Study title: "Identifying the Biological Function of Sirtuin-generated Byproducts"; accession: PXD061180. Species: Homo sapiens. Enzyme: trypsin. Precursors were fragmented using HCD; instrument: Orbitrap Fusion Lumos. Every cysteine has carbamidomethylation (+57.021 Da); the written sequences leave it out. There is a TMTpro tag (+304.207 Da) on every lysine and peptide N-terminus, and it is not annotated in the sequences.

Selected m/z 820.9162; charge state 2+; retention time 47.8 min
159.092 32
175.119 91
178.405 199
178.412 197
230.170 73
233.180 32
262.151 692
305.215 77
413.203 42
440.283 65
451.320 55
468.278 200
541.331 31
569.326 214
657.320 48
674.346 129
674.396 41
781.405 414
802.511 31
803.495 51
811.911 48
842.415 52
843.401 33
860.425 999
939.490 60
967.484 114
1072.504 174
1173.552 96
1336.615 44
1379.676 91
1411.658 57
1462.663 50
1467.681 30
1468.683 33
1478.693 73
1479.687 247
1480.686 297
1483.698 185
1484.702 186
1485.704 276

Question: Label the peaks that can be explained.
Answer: y1 at 175.119, y2 at 262.151, y6 at 674.346, y7 at 860.425, y9 at 1072.504, y10 at 1173.552, b1 at 468.278, b2 at 569.326, b4 at 781.405, b5 at 967.484, b9 at 1379.676, y6-NH3 at 657.320, y7-H2O at 842.415, y7-NH3 at 843.401, a1 at 440.283, a2 at 541.331, a5 at 939.490, p-H2O^2+ at 811.911, PSLD internal at 413.203, immonium W at 159.092, tag ion at 305.215

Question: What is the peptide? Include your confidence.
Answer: YTPDWPSLDSR (0.99)

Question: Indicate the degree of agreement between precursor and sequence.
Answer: m/z (calc) = 820.9156; error = +0.7 ppm.